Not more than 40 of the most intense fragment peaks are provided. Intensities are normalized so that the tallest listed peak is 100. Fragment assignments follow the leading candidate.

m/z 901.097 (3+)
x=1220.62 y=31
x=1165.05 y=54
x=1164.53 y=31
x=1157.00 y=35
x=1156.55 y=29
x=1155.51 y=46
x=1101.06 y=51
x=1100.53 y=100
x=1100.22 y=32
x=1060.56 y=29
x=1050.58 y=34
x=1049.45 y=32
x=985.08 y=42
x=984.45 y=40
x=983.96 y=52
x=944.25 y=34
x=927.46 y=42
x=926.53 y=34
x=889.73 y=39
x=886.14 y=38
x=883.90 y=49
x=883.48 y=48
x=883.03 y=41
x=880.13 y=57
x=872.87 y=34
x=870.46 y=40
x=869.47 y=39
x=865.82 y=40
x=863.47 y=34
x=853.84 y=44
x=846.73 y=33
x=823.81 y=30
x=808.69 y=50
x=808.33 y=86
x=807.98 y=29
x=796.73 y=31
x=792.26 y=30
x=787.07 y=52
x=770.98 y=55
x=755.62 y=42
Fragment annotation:
926.53,y16 2+
983.96,y17 2+ +D
1100.22,y19 2+ +TM
1220.62,y21 2+ +IQ
883.90,b15 2+
1049.45,y9 or y18 2+
Possible identities:
1) LFIQTMDPADEDKFDFDPLDVTK selected as M+1 (tentative)
2) LFIQ[Deamidated]TMDPADEDKFDFDPLDVTK (speculative)
The extra dalton could be deamidation or an isotope peak.
Precursor neutral mass: 2700.269 Da (M+1 peak)

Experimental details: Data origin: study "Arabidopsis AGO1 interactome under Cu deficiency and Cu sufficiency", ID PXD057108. Organism of origin: Arabidopsis thaliana. Experimental condition: strain: Col-0; material: seedlings; time: 12 days growth; extract: Strep-Tactin affinity purification of TST-AGO1 complexes. Cleaved with trypsin. Tandem mass spectra were obtained on Orbitrap Fusion by means of CID fragmentation. The fragment scans are low resolution (about ±0.5 m/z).